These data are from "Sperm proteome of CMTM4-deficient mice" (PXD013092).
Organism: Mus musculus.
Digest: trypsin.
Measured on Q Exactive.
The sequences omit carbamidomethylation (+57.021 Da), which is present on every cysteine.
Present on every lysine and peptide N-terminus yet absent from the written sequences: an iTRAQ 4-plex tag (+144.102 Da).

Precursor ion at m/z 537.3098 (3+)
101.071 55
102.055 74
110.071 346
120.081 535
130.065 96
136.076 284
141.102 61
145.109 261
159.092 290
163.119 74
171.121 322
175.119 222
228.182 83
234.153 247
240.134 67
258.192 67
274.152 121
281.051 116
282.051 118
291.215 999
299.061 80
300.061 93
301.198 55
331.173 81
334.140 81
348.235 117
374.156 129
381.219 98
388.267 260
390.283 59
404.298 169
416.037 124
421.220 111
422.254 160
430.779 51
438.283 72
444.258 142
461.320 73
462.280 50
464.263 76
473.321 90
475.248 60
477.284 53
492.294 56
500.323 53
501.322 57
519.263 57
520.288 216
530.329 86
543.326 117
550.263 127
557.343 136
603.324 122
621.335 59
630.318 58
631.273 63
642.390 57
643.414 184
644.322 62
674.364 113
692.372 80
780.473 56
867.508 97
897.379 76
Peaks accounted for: 175.119 = y1 +R; 530.329 = y4 +ELL; 643.414 = y5 +L; 780.473 = y6 +H; 867.508 = y7 +S; 331.173 = b2 +GE; 444.258 = b3 +I; 557.343 = b4 +L; 102.055 = imm. E; 110.071 = imm. H; 159.092 = imm. W; 145.109 = intact tag
Top hit: GEILWSHLELLR 0.98
Formula: C72[13C]3H120N19[15N]O19
Bond coverage: 8 of 11
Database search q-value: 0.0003
Protein match: GA-binding protein alpha chain (Gabpa, Q00422)
Residues: 237-248
Observed mass: 1608.908 Da
Order taken from the database: G1-E2, E9-L11